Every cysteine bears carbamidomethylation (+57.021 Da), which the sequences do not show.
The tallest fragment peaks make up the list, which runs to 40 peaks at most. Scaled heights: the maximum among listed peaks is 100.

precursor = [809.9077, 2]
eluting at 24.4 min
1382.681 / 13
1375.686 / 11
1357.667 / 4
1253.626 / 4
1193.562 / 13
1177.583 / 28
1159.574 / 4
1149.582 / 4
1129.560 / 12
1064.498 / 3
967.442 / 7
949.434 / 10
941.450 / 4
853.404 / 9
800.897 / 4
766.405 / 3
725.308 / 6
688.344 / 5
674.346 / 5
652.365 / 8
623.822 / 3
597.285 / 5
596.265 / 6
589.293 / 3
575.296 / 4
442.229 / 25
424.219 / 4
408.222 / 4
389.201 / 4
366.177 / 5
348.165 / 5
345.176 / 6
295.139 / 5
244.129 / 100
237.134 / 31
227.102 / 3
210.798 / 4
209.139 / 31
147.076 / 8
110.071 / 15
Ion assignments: 147.076 (y1); 244.129 (y2); 345.176 (y3); 442.229 (y4); 652.365 (y6); 766.405 (y7); 1253.626 (y11); 1382.681 (y12); 237.134 (b2); 366.177 (b3); 596.265 (b5); 725.308 (b6); 853.404 (b7); 967.442 (b8); 1064.498 (b9); 1177.583 (b10); 589.293 (b10(2+)); 1375.686 (b12); 688.344 (b12(2+)); 227.102 (y2-17); 424.219 (y4-18); 348.165 (b3-18); 949.434 (b8-18); 1159.574 (b10-18); 1357.667 (b12-18); 209.139 (a2); 1149.582 (a10); 800.897 (precursor-18(2+)); 110.071 (Imm-H)
Potential peptides: {"HVETEEKNPLPTPQ": "99%"}
Modified residues: none
Formula: C70H111N19O25
Monoisotopic mass: 1617.7999 Da
Precursor error: +0.6 ppm
Intensity explained: 85%
Bond coverage: 11 of 13
Protein match: Microtubule-associated protein futsch-like (LOC116298974, A0A6P8ICI1)
Location: 174-187
Observed mass: 1617.801 Da
Order taken from the database: H1-V2, T4-E5

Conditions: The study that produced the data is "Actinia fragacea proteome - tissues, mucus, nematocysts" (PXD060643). The sample was sourced from Actinia fragacea. Recorded for this sample: extract: SDT buffer protein extract, trypsin digest. Cleavage enzyme: trypsin. Instrument | Q Exactive HF.